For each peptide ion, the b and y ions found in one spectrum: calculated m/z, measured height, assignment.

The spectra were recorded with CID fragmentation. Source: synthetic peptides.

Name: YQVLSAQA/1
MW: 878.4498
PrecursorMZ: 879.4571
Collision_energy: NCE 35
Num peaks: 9
292.129 9 b2
391.198 15 b3
489.267 14 y5
504.282 12 b4
588.335 15 y6
591.314 16 b5
662.351 68 b6
716.394 3 y7
790.409 100 b7

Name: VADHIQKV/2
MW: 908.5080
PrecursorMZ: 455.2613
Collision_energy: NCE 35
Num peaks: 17
171.113 12 b2
246.181 24 y2
286.140 9 b3
312.695 15 y5(2+)
332.674 1 b6(2+)
370.208 51 y6(2+)
374.240 13 y3
396.722 59 b7(2+)
405.727 100 y7(2+)
423.199 26 b4
487.324 15 y4
536.283 29 b5
624.383 21 y5
664.341 90 b6
739.410 39 y6
792.436 14 b7
810.447 18 y7

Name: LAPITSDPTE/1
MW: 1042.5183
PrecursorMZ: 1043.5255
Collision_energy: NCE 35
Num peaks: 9
346.161 3 y3
461.188 3 y4
496.313 12 b5
583.345 3 b6
649.268 12 y6
698.372 36 b7
859.404 100 y8
896.472 12 b9
930.441 2 y9

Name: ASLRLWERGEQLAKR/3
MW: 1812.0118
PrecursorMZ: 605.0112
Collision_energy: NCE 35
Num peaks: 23
175.119 6 y1
244.171 2 y4(2+)
374.251 3 y3
401.233 2 y7(2+)
428.262 6 b4
479.283 27 y8(2+)
487.335 6 y4
506.788 9 b8(2+)
535.299 9 b9(2+)
541.346 6 b5
543.804 5 y9(2+)
599.820 6 b10(2+)
615.394 9 y5
636.844 9 y10(2+)
663.849 5 b11(2+)
693.386 14 y11(2+)
720.391 5 b12(2+)
727.425 6 b6
744.436 3 y6
755.910 9 b13(2+)
801.458 14 y7
819.957 100 b14(2+)
856.468 16 b7

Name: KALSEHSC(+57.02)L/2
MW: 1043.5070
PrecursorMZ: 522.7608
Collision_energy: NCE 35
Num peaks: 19
200.139 5 b2
292.133 28 y2
313.223 8 b3
333.682 4 b6(2+)
377.198 9 b7(2+)
379.165 26 y3
400.255 6 b4
423.195 3 y7(2+)
457.213 100 b8(2+)
458.713 4 y8(2+)
516.224 19 y4
529.298 6 b5
645.266 8 y5
666.357 64 b6
732.298 33 y6
753.389 37 b7
845.382 38 y7
913.420 2 b8
916.419 61 y8